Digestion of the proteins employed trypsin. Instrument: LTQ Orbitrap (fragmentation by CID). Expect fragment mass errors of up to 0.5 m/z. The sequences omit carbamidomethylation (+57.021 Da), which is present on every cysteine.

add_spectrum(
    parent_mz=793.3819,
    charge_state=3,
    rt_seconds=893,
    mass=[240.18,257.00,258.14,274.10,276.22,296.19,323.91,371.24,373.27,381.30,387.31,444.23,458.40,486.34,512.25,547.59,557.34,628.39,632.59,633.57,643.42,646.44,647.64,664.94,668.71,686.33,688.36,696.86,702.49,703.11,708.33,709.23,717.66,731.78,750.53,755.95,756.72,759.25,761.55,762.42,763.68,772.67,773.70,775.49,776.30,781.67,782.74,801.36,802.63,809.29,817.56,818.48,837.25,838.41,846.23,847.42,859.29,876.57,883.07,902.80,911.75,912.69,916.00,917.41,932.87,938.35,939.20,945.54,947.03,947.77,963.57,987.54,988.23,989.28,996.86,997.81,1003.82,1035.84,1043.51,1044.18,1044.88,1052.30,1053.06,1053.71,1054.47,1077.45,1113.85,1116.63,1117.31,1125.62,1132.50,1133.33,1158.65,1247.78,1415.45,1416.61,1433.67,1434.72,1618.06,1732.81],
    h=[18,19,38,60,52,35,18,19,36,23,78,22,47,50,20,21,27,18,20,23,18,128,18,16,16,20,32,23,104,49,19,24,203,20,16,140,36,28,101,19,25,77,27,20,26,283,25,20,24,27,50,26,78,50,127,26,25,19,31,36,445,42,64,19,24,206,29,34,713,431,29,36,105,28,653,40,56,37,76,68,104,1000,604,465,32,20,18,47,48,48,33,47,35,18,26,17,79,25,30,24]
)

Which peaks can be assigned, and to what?
276.22 y(2), 646.44 y(5), 761.55 y(6), 381.30 y(6)++, 963.57 y(8), 633.57 y(11)++, 1433.67 y(13), 717.66 y(13)++, 781.67 y(14)++, 846.23 y(15)++, 911.75 y(16)++, 947.03 y(17)++, 996.86 y(18)++, 702.49 y(19)+++, 1133.33 y(20)++, 755.95 y(20)+++, 274.10 b(2), 387.31 b(3), 486.34 b(4), 688.36 b(6), 817.56 b(7), 1732.81 b(16), 1052.30 b(19)++, 1116.63 b(20)++, 258.14 y(2)-H2O, 373.27 y(3)-H2O, 1044.88 y(19)-NH3++, 458.40 a(4), 938.35 y(17)-H2O++ or y(17)-NH3++, 762.42 y(6) M+1, 818.48 b(7) M+1, 1434.72 y(13) M+1

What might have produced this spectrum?
#1 LCLVAMEKPASTNSDDVRDEK | very high

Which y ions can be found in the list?
y2, y5, y6, y8, y11, y13, y14, y15, y16, y17, y18, y19 and y20.

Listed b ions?
b2, b3, b4, b6, b7, b16, b19 and b20.

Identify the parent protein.
Glucose-6-phosphate 1-dehydrogenase (G6PD, P11413), residues 268 to 288.